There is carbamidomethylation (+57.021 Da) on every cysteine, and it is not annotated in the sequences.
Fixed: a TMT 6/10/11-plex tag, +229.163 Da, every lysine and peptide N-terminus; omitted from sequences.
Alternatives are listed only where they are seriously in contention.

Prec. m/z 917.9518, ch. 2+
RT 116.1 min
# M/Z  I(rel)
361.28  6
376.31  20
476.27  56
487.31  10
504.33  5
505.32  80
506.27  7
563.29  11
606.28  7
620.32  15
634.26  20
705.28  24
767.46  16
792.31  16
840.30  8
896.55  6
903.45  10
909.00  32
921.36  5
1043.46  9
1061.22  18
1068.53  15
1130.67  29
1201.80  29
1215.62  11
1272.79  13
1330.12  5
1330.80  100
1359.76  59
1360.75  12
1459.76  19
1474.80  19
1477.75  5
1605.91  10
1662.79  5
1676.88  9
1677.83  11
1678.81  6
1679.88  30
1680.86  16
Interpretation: MDSAASEFFDEK
Chance of being right: 0.99
PTMs: only the fixed ones; Elemental formula: C75[13C]8H125N15[15N]2O27S; Calculated monoisotopic mass: 1833.8861 Da; Precursor mass error: +1.6 ppm; Bond coverage: 11 of 11; Protein match: phosphopyruvate hydratase (PAPYR_1396, A0SNX4); Species: Paratrimastix pyriformis; Neutral mass: 1833.889 Da; Residues the ladder does not order: none
Fragment assignments: 361.28 [b1], 376.31 [y1], 476.27 [b2], 487.31 [y2-H2O], 505.32 [y2], 506.27 [y2 M+1], 563.29 [b3], 606.28 [a4], 620.32 [y3], 634.26 [b4], 705.28 [b5], 767.46 [y4], 792.31 [b6], 896.55 [y5-H2O], 903.45 [b7-H2O], 909.00 [p-H2O 2+], 921.36 [b7], 1043.46 [y6], 1068.53 [b8], 1130.67 [y7], 1201.80 [y8], 1215.62 [b9], 1272.79 [y9], 1330.80 [b10], 1359.76 [y10], 1360.75 [y10 M+1], 1459.76 [b11], 1474.80 [y11]

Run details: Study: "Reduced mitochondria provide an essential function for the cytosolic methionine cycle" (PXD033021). Organism of origin: Paratrimastix pyriformis. The peptides come from proteins digested with trypsin. Mass spectrometer Orbitrap Fusion, fragmentation CID. Fragment tolerance: 0.5 m/z.